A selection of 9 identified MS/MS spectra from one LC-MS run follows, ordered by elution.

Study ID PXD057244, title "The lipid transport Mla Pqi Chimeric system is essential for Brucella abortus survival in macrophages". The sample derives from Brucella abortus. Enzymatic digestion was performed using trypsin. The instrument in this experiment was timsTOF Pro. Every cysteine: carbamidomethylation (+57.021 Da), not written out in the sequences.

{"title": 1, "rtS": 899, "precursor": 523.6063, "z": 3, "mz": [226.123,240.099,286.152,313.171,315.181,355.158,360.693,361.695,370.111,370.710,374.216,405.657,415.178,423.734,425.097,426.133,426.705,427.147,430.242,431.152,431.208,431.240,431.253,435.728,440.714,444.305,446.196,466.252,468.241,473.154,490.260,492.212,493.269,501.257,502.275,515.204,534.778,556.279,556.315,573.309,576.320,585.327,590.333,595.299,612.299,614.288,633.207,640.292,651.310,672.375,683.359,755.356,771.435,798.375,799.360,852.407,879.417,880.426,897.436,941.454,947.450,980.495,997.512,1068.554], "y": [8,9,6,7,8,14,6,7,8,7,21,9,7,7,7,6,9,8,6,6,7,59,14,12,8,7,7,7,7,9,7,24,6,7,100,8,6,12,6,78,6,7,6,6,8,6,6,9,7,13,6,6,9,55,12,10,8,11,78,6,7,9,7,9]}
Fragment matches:
m/z 374.216: y4
m/z 431.240: y5 +G
m/z 502.275: y6 +A
m/z 573.309: y7 +A
m/z 672.375: y8 +V
m/z 771.435: y9 +V
m/z 612.299: b5
m/z 798.375: b7 +GE
m/z 897.436: b8 +V
m/z 286.152: y3-NH3
m/z 556.279: y7-NH3
m/z 1068.554: y12-H2O
m/z 534.778: y12-H2O++
m/z 651.310: b6-H2O
m/z 879.417: b8-H2O
m/z 440.714: b8-NH3++
m/z 640.292: int(PQEGEV)
Proposed peptide: EKPQEGEVVAAGAGAR
How sure: good
Next best: n/a

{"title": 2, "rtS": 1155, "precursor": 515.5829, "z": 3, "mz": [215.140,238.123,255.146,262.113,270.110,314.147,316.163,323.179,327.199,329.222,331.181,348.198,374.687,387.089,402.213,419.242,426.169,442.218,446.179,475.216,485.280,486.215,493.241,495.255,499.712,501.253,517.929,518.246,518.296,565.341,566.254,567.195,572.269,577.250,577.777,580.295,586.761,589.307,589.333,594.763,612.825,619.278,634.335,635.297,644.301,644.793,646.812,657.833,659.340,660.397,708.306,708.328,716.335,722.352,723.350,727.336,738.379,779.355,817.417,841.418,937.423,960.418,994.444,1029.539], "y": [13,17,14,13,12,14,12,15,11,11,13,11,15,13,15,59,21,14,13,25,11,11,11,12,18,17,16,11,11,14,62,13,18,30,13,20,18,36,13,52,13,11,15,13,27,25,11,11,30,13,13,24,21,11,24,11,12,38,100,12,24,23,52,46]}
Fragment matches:
m/z 419.242: y3 +PFR
m/z 708.306: y5 +CE
m/z 779.355: y6 +A
m/z 937.423: y8 +GT
m/z 994.444: y9 +G
m/z 566.254: y10++ +H
m/z 594.763: y11++ +G
m/z 644.301: y12++ +V
m/z 722.352: y14++ +GV
m/z 402.213: y3-NH3
m/z 635.297: y12-H2O++
m/z 374.687: b9-H2O++
Proposed peptide: TGVVGHGGTACEPFR
How sure: firm
Next best: n/a

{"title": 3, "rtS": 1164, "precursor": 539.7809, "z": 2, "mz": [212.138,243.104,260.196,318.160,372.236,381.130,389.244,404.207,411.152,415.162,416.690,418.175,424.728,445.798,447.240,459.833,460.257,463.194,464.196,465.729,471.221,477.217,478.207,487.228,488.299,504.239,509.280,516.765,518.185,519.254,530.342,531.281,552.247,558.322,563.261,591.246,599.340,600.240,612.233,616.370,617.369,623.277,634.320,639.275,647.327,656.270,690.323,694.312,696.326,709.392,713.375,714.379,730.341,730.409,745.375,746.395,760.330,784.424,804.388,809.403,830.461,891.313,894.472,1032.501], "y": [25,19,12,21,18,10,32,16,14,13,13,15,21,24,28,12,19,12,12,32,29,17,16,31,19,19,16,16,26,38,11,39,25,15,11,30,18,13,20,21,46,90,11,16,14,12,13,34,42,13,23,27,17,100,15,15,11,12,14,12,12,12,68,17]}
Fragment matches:
m/z 260.196: y2 +LK
m/z 389.244: y3 +E
m/z 488.299: y4 +V
m/z 616.370: y5 +Q
m/z 730.409: y6 +N
m/z 447.240: y7++ +Y
m/z 463.194: b5
m/z 591.246: b6 +Q
m/z 690.323: b7 +V
m/z 599.340: y5-NH3
m/z 713.375: y6-NH3
m/z 563.261: a6
m/z 471.221: int(NQVE)
Proposed peptide: GGAYNQVELK
How sure: firm
Next best: n/a

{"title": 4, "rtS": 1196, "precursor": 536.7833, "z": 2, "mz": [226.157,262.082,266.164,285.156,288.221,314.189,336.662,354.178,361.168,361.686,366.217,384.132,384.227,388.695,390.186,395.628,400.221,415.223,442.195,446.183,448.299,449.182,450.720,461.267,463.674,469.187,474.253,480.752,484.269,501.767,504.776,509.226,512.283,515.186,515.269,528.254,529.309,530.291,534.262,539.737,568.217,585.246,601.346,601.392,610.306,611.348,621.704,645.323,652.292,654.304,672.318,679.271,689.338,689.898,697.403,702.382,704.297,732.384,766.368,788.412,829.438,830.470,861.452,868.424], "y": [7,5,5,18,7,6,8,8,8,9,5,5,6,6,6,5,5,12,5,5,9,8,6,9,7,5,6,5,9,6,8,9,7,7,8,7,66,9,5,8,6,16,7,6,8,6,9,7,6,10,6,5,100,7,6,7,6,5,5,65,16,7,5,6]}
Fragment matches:
m/z 529.309: y5
m/z 689.338: y6 +C
m/z 788.412: y7 +V
m/z 285.156: b3 +ANV
m/z 384.227: b4 +V
m/z 512.283: y5-NH3
m/z 672.318: y6-NH3
m/z 336.662: y6-NH3++
m/z 366.217: b4-H2O
Proposed peptide: ANVVCPGSIR
How sure: good
Next best: n/a

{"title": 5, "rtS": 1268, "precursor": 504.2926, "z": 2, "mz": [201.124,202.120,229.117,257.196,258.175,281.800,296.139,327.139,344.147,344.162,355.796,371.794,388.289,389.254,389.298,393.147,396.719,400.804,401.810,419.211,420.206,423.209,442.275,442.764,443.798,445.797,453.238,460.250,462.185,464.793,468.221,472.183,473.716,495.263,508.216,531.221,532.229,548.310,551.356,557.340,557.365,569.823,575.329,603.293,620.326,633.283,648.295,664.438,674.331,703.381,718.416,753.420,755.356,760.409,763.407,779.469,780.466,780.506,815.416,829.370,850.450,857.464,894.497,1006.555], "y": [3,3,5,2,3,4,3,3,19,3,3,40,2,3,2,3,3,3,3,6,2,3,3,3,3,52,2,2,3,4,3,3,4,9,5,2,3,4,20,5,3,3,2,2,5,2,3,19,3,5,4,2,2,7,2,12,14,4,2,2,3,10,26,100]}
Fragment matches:
m/z 388.289: y3 +LKK
m/z 551.356: y4 +Y
m/z 664.438: y5 +L
m/z 779.469: y6 +D
m/z 894.497: y7 +D
m/z 229.117: b2 +LD
m/z 344.147: b3 +D
m/z 257.196: y2-H2O
m/z 201.124: a2
Proposed peptide: LDDLYLKK
How sure: firm
Next best: n/a

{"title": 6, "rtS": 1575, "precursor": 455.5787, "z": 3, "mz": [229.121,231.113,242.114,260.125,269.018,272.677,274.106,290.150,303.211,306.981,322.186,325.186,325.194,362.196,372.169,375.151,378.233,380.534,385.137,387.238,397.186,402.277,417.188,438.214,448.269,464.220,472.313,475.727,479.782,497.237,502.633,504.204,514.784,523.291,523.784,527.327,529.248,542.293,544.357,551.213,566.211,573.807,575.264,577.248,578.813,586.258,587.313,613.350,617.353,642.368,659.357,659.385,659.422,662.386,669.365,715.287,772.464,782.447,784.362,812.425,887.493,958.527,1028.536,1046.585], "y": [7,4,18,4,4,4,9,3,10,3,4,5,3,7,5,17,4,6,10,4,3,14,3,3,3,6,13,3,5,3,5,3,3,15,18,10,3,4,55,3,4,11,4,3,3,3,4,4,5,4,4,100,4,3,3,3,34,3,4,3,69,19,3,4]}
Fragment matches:
m/z 303.211: y2 +KR
m/z 402.277: y3 +V
m/z 544.357: y5 +AA
m/z 272.677: y5++
m/z 659.385: y6 +D
m/z 772.464: y7 +I
m/z 887.493: y8 +D
m/z 958.527: y9 +A
m/z 523.291: y10++ +S
m/z 573.807: y11++ +T
m/z 527.327: y5-NH3
m/z 642.368: y6-NH3
m/z 1028.536: y10-NH3
m/z 242.114: int(TSA-H2O)
m/z 260.125: int(TSA)
m/z 375.151: int(TSAD)
Proposed peptide: AFTSADIDAAVKR
How sure: firm
Next best: n/a

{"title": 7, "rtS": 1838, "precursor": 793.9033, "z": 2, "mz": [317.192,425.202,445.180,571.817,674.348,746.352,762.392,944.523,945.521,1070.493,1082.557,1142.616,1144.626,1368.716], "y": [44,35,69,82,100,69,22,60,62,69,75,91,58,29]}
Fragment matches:
m/z 317.192: y3 +AAR
m/z 944.523: y10
m/z 1142.616: y12 +PT
m/z 571.817: y12++
m/z 1368.716: y14 +PE
m/z 445.180: b4
m/z 1070.493: b11
m/z 945.521: y10 isotope
Proposed peptide: AM[Oxidation]PEPTGADAISLAAR
How sure: good
Next best: n/a

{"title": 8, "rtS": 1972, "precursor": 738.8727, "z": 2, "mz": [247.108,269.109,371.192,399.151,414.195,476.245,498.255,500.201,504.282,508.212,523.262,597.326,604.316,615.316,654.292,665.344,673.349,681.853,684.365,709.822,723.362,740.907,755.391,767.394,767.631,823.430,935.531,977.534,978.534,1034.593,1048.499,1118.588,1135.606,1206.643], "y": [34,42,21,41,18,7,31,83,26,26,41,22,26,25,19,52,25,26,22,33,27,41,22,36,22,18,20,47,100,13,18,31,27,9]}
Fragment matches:
m/z 767.394: y6
m/z 977.534: y8 +PI
m/z 1135.606: y10 +GT
m/z 399.151: b4
m/z 500.201: b5 +T
m/z 823.430: b8 +PIL
m/z 1118.588: y10-NH3
m/z 1048.499: b10-H2O
Proposed peptide: DPEGTPILDQYTK
How sure: good
Next best: n/a

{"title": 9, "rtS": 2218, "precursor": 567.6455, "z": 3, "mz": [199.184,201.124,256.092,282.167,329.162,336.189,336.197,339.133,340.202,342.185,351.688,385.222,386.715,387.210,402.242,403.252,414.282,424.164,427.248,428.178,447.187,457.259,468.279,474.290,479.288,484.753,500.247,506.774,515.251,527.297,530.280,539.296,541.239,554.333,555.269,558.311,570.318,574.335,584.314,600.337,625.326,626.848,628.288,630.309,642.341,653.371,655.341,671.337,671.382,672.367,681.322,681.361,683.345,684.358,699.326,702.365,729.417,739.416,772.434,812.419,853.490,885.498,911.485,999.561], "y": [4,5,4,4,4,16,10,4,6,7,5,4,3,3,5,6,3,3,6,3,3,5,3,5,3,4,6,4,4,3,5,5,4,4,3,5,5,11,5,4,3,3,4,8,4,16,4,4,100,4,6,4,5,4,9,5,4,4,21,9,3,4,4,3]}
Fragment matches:
m/z 402.242: y3 +LNR
m/z 574.335: y5 +TA
m/z 671.382: y6 +P
m/z 336.197: y6++
m/z 772.434: y7 +T
m/z 386.715: y7++
m/z 999.561: y10 +AGV
m/z 702.365: b7
m/z 385.222: y3-NH3
m/z 653.371: y6-H2O
m/z 853.490: y8-H2O
m/z 427.248: y8-H2O++
m/z 527.297: y11-NH3++
m/z 570.318: y12-H2O++
m/z 626.848: y13-H2O++
m/z 684.358: b7-H2O
m/z 812.419: b9-H2O
m/z 911.485: b10-H2O
m/z 201.124: int(LS)
Proposed peptide: TSEILSAAGVTPTALNR
How sure: good
Next best: n/a